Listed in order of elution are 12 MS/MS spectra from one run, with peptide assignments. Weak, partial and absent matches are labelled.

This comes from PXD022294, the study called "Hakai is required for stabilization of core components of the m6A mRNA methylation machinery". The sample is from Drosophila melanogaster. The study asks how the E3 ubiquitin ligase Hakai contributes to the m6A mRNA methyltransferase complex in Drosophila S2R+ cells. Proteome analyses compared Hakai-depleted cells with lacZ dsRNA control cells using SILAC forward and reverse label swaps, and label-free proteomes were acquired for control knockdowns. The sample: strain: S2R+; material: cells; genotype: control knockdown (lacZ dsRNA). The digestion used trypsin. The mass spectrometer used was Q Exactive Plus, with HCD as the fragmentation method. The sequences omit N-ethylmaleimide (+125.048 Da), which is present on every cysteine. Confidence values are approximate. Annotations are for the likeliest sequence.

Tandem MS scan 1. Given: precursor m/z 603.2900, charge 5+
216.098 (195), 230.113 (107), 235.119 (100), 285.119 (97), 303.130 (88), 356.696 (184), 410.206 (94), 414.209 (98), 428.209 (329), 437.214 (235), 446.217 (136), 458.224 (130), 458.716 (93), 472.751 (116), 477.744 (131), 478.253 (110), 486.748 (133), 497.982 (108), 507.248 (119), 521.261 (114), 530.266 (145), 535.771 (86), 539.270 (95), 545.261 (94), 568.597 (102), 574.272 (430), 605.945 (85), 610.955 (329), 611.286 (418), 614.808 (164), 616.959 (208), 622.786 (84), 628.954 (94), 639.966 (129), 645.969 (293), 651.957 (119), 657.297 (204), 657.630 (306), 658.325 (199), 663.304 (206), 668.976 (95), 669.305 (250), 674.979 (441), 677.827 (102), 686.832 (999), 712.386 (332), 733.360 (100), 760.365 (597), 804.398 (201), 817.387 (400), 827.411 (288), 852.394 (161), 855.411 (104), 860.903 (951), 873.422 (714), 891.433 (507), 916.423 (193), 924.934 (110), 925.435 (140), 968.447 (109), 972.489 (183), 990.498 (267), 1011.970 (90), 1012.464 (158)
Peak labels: 686.832 -> y14^2; 860.903 -> y17^2; 873.422 -> b10-18; 760.365 -> y15^2; 891.433 -> b10; 674.979 -> y20^3; 574.272 -> y17^3; 817.387 -> y16^2; 712.386 -> y7; 645.969 -> y19^3; 827.411 -> y8; 990.498 -> b11; 437.214 -> b10-18^2; 616.959 -> y18^3; 804.398 -> b9; 658.325 -> y13^2; 216.098 -> internal SQ; 916.423 -> y18-17^2; 356.696 -> y7^2; 972.489 -> b11-18; 614.808 -> y12^2; 852.394 -> y17-17^2; 1012.464 -> y20^2 13C; 530.266 -> b12-18^2; 925.435 -> y18^2 13C; 446.217 -> b10^2; 486.748 -> b11-18^2; 458.224 -> y14^3; 507.248 -> y15^3; 478.253 -> y9^2; 924.934 -> y18^2; 968.447 -> y19^2; 230.113 -> b3; 677.827 -> y14-18^2; 733.360 -> b8; 235.119 -> internal PH; 414.209 -> y8^2; 285.119 -> internal SSQ-18; 539.270 -> b12^2; 545.261 -> y16^3; 410.206 -> y12^3; 1011.970 -> y20^2; 303.130 -> internal SSQ; 535.771 -> y10^2
Best match: GATPHPATASVSSQSNFGSSADKN[Deamidated]GGSAHRK (prob. 99%)
Precursor neutral mass: 3011.414 Da | Order not fixed by the main ion series: G1-T3, P4-T8, S20-A21, G25-K31

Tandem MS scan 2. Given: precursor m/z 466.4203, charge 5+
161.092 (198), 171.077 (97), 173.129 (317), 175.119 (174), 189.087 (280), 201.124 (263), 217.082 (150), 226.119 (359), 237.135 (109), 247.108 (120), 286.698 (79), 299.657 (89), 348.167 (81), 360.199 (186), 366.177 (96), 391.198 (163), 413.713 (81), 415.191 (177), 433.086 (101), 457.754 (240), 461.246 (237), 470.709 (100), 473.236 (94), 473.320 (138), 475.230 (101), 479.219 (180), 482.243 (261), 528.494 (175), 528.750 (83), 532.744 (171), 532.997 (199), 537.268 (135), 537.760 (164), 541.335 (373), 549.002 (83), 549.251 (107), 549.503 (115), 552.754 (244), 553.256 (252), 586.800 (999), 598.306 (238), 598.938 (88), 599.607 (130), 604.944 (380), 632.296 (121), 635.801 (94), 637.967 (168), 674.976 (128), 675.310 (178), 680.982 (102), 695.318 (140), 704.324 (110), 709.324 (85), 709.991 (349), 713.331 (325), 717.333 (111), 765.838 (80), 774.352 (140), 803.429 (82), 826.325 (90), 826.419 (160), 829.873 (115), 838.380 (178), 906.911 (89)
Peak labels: nothing assigned
Best match: not identified
Precursor neutral mass: 2327.065 Da

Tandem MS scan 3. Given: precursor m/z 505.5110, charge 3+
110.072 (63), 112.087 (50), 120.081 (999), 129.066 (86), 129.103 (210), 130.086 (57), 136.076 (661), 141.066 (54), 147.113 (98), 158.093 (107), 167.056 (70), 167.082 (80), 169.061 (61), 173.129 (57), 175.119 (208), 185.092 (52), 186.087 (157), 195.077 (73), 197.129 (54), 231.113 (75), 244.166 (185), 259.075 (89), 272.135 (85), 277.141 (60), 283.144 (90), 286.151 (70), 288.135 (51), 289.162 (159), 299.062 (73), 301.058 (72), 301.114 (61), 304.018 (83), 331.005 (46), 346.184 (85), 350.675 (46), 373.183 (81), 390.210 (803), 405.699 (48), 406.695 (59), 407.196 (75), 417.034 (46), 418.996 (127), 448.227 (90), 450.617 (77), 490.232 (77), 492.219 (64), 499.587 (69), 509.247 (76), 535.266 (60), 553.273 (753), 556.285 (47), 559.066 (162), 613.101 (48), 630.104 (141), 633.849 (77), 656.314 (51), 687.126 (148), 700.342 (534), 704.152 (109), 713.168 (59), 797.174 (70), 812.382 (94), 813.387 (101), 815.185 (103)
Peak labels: 120.081 -> imm. F; 390.210 -> y3; 553.273 -> y4; 136.076 -> imm. Y; 700.342 -> y5; 175.119 -> y1; 559.066 -> b4; 289.162 -> y2; 186.087 -> internal GQ; 687.126 -> b6; 630.104 -> b5; 158.093 -> y1-17; 815.185 -> b7; 129.066 -> internal AG; 272.135 -> y2-17; 373.183 -> y3-17; 797.174 -> b7-18; 301.114 -> internal NDA; 277.141 -> y4^2; 535.266 -> y4-18; 112.087 -> imm. R-17; 405.699 -> y6-18^2; 350.675 -> y5^2
Best match: EM[Oxidation]NDAGQFYTNR + an iron(III) ion in place of three protons (+52.911 Da) (site open) (prob. 90%)
Precursor neutral mass: 1513.511 Da

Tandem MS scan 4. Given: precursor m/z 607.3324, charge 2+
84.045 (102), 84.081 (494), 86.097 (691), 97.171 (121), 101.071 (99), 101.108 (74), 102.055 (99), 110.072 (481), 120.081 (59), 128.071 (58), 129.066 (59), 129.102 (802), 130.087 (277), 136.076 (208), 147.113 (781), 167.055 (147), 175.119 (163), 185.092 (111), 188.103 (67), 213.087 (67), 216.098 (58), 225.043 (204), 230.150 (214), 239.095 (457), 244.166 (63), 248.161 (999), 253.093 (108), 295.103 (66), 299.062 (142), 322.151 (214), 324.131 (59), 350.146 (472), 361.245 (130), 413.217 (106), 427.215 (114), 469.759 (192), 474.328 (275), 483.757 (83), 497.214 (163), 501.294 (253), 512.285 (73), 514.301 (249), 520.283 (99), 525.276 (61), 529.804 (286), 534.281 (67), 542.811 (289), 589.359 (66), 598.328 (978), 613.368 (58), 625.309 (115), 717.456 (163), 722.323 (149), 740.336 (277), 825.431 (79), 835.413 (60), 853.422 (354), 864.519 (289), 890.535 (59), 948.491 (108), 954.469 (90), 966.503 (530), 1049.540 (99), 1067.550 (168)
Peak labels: 248.161 -> y2; 598.328 -> prec-18^2; 129.102 -> y1-18; 147.113 -> y1; 86.097 -> imm. L/I; 966.503 -> b8; 84.081 -> imm. K-17; 110.072 -> imm. H; 350.146 -> b3; 853.422 -> b7; 864.519 -> y7; 529.804 -> y9^2; 130.087 -> y1-17; 740.336 -> b6; 474.328 -> y4; 501.294 -> y8^2; 230.150 -> y2-18; 322.151 -> a3; 1067.550 -> b9; 497.214 -> b4; 717.456 -> y6; 722.323 -> b6-18; 361.245 -> y3; 625.309 -> b5; 427.215 -> b7^2; 185.092 -> a2; 948.491 -> b8-18; 84.045 -> imm. E-18; 1049.540 -> b9-18; 102.055 -> imm. E; 483.757 -> b8^2; 825.431 -> a7; 101.108 -> imm. K; 534.281 -> b9^2; 213.087 -> b2; 589.359 -> y5; 525.276 -> b9-18^2; 835.413 -> b7-18; 120.081 -> imm. F; 128.071 -> a1
Best match: [Delta:H(2)C(2)]-EGHFKDIITK (prob. 90%)
Precursor neutral mass: 1212.650 Da | Order not fixed by the main ion series: none

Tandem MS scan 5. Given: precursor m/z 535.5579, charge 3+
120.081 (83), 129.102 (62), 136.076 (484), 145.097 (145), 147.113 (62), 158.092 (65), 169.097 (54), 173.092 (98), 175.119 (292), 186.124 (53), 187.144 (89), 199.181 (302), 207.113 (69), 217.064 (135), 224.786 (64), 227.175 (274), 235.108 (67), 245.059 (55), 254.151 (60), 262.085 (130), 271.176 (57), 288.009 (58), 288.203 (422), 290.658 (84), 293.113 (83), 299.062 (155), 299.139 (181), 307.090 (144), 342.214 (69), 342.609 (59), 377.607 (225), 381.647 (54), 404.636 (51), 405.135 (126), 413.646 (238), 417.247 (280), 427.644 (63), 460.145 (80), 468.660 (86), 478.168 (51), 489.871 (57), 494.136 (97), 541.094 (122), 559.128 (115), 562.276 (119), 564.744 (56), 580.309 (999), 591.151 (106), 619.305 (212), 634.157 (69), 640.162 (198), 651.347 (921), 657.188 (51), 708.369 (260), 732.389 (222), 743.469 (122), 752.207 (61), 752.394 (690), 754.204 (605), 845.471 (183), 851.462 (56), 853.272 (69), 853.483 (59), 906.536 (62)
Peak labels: 580.309 -> y4; 651.347 -> y5; 752.394 -> y6; 754.204 -> b6; 136.076 -> imm. Y; 288.203 -> y2; 175.119 -> y1; 417.247 -> y3; 640.162 -> b5; 145.097 -> internal TA-28; 262.085 -> b2; 541.094 -> b4; 173.092 -> internal TA; 290.658 -> y4^2; 293.113 -> internal YE; 207.113 -> internal AY-28; 853.272 -> b7; 235.108 -> internal AY; 158.092 -> y1-17; 271.176 -> y2-17; 851.462 -> y7; 245.059 -> b2-17
Best match: M[Oxidation]NPEVNVTAYELR and an iron(III) ion in place of three protons (+52.911 Da), position not fixed by the fragments (prob. 90%)
Precursor neutral mass: 1603.652 Da

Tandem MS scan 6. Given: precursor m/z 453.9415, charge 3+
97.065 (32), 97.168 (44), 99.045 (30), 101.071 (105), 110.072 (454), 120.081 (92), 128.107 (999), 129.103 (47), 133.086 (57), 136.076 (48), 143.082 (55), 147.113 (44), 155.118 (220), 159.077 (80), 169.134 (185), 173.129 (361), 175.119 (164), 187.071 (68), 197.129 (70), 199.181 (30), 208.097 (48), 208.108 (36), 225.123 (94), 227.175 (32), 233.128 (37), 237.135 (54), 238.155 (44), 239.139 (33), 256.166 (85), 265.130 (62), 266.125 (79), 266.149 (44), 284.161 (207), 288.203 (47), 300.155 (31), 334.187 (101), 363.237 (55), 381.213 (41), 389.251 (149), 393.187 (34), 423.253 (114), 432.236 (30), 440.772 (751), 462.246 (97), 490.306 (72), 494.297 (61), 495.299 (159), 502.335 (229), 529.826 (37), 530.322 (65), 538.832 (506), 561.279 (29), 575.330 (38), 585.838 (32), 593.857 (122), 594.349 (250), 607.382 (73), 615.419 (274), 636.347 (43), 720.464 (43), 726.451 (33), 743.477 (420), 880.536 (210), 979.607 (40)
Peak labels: 128.107 -> a1; 440.772 -> y7^2; 538.832 -> y9^2; 110.072 -> imm. H; 743.477 -> y6; 615.419 -> y5; 594.349 -> y10-17^2; 502.335 -> y4; 880.536 -> y7; 284.161 -> b2; 169.134 -> internal PV-28; 175.119 -> y1; 389.251 -> y3; 593.857 -> y10-18^2; 101.071 -> imm. Q; 334.187 -> internal PVH; 462.246 -> internal QPVH; 256.166 -> a2; 266.125 -> internal HQ; 490.306 -> y8^2; 197.129 -> internal PV; 530.322 -> y9-17^2; 363.237 -> y6-18^2; 237.135 -> internal VH; 288.203 -> y2; 266.149 -> b2-18; 381.213 -> b3; 979.607 -> y8; 575.330 -> internal PVHQI; 529.826 -> y9-18^2; 726.451 -> y6-17; 227.175 -> internal IL; 199.181 -> internal IL-28
Best match: [Acetyl]-LQPVHQILTLR (prob. 80%)
Precursor neutral mass: 1358.803 Da

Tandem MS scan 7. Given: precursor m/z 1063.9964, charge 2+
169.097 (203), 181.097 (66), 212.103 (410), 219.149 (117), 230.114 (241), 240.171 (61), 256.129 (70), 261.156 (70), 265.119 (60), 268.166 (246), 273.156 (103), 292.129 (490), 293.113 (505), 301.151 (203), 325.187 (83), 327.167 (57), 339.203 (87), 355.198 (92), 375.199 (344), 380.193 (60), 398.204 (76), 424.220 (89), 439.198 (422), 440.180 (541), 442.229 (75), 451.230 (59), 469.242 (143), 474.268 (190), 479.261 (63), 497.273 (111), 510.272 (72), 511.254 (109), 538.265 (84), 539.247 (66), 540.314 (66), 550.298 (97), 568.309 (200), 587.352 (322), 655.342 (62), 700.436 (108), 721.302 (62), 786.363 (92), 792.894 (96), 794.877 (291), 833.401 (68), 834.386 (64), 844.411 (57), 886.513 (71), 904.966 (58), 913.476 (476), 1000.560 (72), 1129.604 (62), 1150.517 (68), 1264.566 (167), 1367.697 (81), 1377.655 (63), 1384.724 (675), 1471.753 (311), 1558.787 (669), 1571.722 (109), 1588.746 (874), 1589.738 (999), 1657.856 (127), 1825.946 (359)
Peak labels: 1589.738 -> y14 13C; 1588.746 -> y14; 440.180 -> b3; 293.113 -> b2; 794.877 -> y14^2; 1264.566 -> y11; 511.254 -> a4; 1571.722 -> y14-17; 786.363 -> y14-17^2; 325.187 -> internal PNI; 1150.517 -> y10; 833.401 -> y7; 539.247 -> b4; 1377.655 -> y12; 265.119 -> a2; 844.411 -> y15^2
Best match: YQ[Deamidated]FVPNINTTDLNENSEK (prob. 85%); else YQFVPNINTTDLNENSEK via the M+1 peak (prob. 5%)
Precursor neutral mass: 2125.978 Da | Order not fixed by the main ion series: Y1-Q2, P5-N6, T9-D11, L12-K18

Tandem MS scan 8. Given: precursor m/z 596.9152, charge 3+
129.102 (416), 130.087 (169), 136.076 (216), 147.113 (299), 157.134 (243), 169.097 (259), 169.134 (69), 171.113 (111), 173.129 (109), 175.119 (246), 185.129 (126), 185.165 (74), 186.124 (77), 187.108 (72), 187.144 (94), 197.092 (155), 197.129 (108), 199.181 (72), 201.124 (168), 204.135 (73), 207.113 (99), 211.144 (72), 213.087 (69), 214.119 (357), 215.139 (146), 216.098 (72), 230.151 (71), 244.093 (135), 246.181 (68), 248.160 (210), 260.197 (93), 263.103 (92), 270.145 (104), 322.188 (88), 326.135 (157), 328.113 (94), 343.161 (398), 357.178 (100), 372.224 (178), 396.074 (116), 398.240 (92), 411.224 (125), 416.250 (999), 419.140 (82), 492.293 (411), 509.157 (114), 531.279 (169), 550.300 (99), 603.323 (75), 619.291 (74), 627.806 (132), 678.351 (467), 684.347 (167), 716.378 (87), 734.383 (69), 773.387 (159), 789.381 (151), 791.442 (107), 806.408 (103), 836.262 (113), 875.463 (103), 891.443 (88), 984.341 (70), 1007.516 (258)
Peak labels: 416.250 -> y4; 678.351 -> y6; 129.102 -> y1-18; 214.119 -> b2; 147.113 -> y1; 248.160 -> y2; 130.087 -> y1-17; 531.279 -> y5; 197.092 -> b2-17; 789.381 -> y7-17; 396.074 -> b3; 509.157 -> b4; 836.262 -> b7; 270.145 -> internal PAT; 806.408 -> y7; 328.113 -> internal PDD; 398.240 -> y4-18; 186.124 -> a2; 230.151 -> y2-18
Best match: VNELPDDFQFDPATK with an iron(III) ion in place of three protons (+52.911 Da) (unlocalised) (prob. 90%)
Precursor neutral mass: 1787.724 Da

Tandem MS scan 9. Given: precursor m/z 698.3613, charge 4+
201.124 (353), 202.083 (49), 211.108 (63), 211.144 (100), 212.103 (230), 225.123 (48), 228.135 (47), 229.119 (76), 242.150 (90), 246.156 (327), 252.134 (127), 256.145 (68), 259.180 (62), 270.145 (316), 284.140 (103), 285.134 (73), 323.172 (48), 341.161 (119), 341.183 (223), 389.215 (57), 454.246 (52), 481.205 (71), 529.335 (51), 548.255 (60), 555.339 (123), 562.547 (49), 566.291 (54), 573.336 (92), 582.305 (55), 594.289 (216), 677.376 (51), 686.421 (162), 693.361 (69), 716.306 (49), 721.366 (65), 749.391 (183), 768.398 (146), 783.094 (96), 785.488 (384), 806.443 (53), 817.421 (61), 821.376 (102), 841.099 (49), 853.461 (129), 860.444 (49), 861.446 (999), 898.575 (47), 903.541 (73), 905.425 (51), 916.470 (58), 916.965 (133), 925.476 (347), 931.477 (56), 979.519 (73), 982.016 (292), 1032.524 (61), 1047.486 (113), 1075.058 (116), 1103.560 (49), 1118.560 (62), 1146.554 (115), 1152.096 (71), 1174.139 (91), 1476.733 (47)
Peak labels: 861.446 -> y16^2; 925.476 -> y17^2; 246.156 -> y2; 270.145 -> b2; 982.016 -> y18^2; 212.103 -> internal PN; 341.183 -> b3; 749.391 -> y20^3; 768.398 -> y21^3; 916.965 -> y17-17^2; 252.134 -> b2-18; 341.161 -> internal GPW; 1075.058 -> y19^2; 284.140 -> internal PW; 242.150 -> a2; 285.134 -> internal HF; 1152.096 -> y21^2; 256.145 -> internal PW-28; 721.366 -> y6; 817.421 -> y22^3; 454.246 -> internal GPWL; 841.099 -> y23^3; 323.172 -> b3-18
Best match: [Acetyl]-VQAFGPWLQPGVRPNAATHFNVDAR (prob. 25%)
Precursor neutral mass: 2789.416 Da

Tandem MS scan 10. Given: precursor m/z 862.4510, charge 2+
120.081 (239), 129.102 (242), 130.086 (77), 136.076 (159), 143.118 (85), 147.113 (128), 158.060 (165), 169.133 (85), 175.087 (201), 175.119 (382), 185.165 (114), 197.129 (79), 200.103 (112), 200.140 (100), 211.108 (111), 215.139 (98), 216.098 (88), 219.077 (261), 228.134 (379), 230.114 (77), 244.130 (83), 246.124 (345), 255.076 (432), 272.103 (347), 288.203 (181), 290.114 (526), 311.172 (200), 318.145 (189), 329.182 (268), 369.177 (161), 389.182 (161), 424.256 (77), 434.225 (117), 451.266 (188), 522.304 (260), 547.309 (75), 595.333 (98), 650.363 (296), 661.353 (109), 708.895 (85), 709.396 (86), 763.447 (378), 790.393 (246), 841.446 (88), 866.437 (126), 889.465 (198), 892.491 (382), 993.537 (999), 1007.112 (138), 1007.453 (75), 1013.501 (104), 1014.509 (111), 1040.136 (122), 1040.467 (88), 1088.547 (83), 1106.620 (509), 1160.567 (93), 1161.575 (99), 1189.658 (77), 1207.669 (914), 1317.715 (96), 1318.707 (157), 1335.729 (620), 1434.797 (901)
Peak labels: 993.537 -> y8; 1207.669 -> y10; 1434.797 -> y12; 1335.729 -> y11; 290.114 -> b2; 1106.620 -> y9; 175.119 -> y1; 892.491 -> y7; 228.134 -> internal VQ; 763.447 -> y6; 272.103 -> b2-18; 650.363 -> y5; 329.182 -> internal VQT; 522.304 -> y4; 311.172 -> internal VQT-18; 318.145 -> internal W[Dioxidation]V; 451.266 -> y3; 288.203 -> y2; 389.182 -> b3; 136.076 -> imm. Y; 1318.707 -> y11-17; 200.103 -> internal QA; 200.140 -> internal VQ-28; 595.333 -> y10-18^2; 215.139 -> internal TL; 1317.715 -> y11-18; 709.396 -> y12-18^2 13C; 708.895 -> y12-18^2; 197.129 -> internal TL-18; 230.114 -> internal QT; 1189.658 -> y10-18
Best match: AW[Dioxidation]VQTLTELQAYIR (prob. 90%)
Precursor neutral mass: 1722.887 Da | Order not fixed by the main ion series: A1-W2

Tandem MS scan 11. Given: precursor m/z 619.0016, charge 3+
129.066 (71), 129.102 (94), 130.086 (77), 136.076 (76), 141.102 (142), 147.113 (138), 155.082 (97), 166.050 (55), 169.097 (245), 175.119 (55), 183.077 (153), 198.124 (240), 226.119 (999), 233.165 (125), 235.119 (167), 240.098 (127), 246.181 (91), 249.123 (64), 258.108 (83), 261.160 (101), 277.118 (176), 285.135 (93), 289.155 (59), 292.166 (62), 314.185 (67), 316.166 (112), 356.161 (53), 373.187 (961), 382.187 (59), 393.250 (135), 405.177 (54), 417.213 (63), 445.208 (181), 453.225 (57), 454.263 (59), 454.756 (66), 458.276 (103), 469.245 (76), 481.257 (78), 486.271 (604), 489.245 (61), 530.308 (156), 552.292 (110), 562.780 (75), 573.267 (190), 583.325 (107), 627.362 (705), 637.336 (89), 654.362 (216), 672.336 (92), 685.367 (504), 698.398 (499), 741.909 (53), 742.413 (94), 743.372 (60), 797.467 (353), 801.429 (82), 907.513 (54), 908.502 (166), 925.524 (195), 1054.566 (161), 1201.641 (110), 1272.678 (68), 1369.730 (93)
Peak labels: 226.119 -> b2; 373.187 -> b3; 627.362 -> y5; 486.271 -> b4; 685.367 -> y12^2; 698.398 -> y6; 797.467 -> y7; 169.097 -> internal PA; 198.124 -> a2; 654.362 -> b6; 925.524 -> y8; 573.267 -> internal PAFEQ; 445.208 -> internal PAFE; 277.118 -> internal FE; 235.119 -> internal PH; 908.502 -> y8-17; 1054.566 -> y9; 530.308 -> y4; 141.102 -> internal PA-28; 147.113 -> y1; 393.250 -> y3; 240.098 -> internal EQ-18; 233.165 -> internal FL-28; 316.166 -> internal PAF; 1201.641 -> y10; 583.325 -> b5; 458.276 -> a4; 261.160 -> internal FL; 742.413 -> y13^2 13C; 129.102 -> y1-18; 1369.730 -> y12; 285.135 -> internal HF; 672.336 -> internal PAFEQV; 246.181 -> y2; 637.336 -> b6-17; 258.108 -> internal EQ; 801.429 -> b7; 481.257 -> internal PHFV; 130.086 -> y1-17; 469.245 -> b4-17; 1272.678 -> y11; 314.185 -> y5^2; 454.756 -> y8-17^2; 249.123 -> internal FE-28; 382.187 -> internal PHF; 453.225 -> internal APHF; 405.177 -> internal FEQ; 741.909 -> y13^2; 356.161 -> b3-17
Best match: [Delta:H(2)C(2)]-AQFLPAFEQVAPHFVK (prob. 90%)
Precursor neutral mass: 1853.983 Da | Order not fixed by the main ion series: A1-Q2

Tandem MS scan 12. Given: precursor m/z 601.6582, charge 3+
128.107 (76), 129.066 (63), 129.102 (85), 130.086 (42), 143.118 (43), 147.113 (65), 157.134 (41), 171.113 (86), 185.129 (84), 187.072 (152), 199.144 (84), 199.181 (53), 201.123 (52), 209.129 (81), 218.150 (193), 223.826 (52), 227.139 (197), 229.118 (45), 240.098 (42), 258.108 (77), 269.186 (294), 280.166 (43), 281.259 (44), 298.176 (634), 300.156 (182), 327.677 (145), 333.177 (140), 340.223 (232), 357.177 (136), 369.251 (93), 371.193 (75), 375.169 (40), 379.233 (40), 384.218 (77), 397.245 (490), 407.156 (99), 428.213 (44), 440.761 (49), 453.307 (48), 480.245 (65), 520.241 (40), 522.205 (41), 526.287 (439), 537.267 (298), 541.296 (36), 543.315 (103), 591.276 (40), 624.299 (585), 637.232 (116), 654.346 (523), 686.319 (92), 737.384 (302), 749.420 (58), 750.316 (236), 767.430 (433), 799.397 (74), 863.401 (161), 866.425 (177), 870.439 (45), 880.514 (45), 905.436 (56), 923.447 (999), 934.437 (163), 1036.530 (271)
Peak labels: 923.447 -> y9; 298.176 -> b3; 624.299 -> y6; 654.346 -> b6; 397.245 -> b4; 526.287 -> b5; 767.430 -> b7; 737.384 -> y7; 537.267 -> y5; 1036.530 -> y10; 227.139 -> b2; 218.150 -> y2; 300.156 -> internal AVE; 866.425 -> y8; 187.072 -> internal GE; 333.177 -> y3; 357.177 -> internal VEQ; 407.156 -> internal SGFD; 369.251 -> a4; 171.113 -> internal AV; 129.102 -> y1-18; 199.144 -> a2; 209.129 -> b2-18; 258.108 -> internal EQ; 128.107 -> a1; 371.193 -> internal EQL; 480.245 -> y4; 147.113 -> y1; 749.420 -> b7-18; 905.436 -> y9-18; 201.123 -> y2-17; 229.118 -> internal VE; 880.514 -> b8; 428.213 -> internal AVEQ; 143.118 -> internal AV-28; 280.166 -> b3-18; 240.098 -> internal EQ-18; 130.086 -> y1-17; 379.233 -> b4-18; 520.241 -> y5-17
Best match: [Acetyl]-LAAVEQLLGEISGFDAK (prob. 80%)
Precursor neutral mass: 1801.953 Da